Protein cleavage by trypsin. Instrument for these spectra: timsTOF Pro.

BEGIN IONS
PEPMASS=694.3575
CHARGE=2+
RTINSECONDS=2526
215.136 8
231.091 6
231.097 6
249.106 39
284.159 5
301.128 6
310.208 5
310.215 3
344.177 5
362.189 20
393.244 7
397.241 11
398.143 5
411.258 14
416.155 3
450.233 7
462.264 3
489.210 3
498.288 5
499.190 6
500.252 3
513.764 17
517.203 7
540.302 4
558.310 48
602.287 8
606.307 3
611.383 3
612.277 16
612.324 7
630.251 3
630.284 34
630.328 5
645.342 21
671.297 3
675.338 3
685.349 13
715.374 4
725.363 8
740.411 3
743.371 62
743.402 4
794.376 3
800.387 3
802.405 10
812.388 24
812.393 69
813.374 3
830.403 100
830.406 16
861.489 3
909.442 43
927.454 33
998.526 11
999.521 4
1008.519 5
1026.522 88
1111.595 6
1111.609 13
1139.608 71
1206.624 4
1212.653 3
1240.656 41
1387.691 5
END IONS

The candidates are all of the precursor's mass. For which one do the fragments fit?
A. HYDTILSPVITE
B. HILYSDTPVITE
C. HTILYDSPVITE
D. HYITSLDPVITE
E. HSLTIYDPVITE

Answer: A

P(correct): 99%
Peak labels: 249.106 is y2, 362.189 is y3, 558.310 is y5, 645.342 is y6, 301.128 is b2, 416.155 is b3, 517.203 is b4, 630.284 is b5, 743.371 is b6, 830.406 is b7, 927.454 is b8, 1026.522 is b9, 513.764 is b9 2+, 1139.608 is b10, 1240.656 is b11, 231.097 is y2-H2O, 344.177 is y3-H2O, 540.302 is y5-H2O, 740.411 is y7-H2O, 398.143 is b3-H2O, 499.190 is b4-H2O, 612.277 is b5-H2O, 725.363 is b6-H2O, 812.393 is b7-H2O, 909.442 is b8-H2O, 1008.519 is b9-H2O, 489.210 is a4, 602.287 is a5, 715.374 is a6, 802.405 is a7, 998.526 is a9, 1111.609 is a10, 1212.653 is a11, 685.349 is parent-H2O 2+, 284.159 is int SPV, 397.241 is int LSPV, 411.258 is int ILSP, 999.521 is a9 isotope